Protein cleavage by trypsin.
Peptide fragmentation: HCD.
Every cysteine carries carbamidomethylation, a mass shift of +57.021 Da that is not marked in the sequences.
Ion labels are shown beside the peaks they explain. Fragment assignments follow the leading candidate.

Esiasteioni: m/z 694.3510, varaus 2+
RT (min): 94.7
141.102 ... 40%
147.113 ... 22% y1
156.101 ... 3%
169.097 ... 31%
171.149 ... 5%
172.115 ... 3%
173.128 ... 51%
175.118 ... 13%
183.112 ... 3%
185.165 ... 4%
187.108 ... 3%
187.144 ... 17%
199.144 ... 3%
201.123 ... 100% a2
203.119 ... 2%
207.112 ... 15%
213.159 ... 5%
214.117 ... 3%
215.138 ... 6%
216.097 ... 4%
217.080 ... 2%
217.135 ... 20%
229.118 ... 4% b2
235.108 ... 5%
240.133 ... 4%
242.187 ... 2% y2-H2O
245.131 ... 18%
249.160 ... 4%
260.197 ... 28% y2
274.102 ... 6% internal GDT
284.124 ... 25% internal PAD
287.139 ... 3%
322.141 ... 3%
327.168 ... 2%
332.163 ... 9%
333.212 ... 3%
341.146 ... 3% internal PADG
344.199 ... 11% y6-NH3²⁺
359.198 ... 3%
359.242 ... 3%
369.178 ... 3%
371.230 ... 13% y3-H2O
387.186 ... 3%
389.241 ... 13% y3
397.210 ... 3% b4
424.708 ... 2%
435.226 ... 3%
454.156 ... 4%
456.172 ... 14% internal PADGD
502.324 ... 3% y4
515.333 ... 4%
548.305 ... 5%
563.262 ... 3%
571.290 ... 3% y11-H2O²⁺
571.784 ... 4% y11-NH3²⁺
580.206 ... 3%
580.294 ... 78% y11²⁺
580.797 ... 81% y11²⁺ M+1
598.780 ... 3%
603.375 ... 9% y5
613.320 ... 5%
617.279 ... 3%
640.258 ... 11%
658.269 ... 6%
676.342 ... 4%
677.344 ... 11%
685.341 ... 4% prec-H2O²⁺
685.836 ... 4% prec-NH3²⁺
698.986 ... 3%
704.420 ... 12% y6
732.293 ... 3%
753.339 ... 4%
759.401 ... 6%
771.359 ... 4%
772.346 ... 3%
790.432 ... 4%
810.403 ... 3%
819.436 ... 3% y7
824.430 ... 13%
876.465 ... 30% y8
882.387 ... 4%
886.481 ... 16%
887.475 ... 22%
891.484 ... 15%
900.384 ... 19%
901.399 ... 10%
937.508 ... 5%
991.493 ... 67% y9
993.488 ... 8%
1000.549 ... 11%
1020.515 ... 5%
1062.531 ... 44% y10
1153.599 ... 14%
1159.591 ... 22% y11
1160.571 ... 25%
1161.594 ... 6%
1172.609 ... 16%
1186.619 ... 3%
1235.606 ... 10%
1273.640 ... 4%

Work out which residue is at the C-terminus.
Lysine, K.

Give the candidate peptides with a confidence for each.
{"DIPADGDTTIEIK": "99%"}

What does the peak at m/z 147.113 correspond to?
m/z 147.113 is labelled y1, which refers to the last residue (K), charge 1+.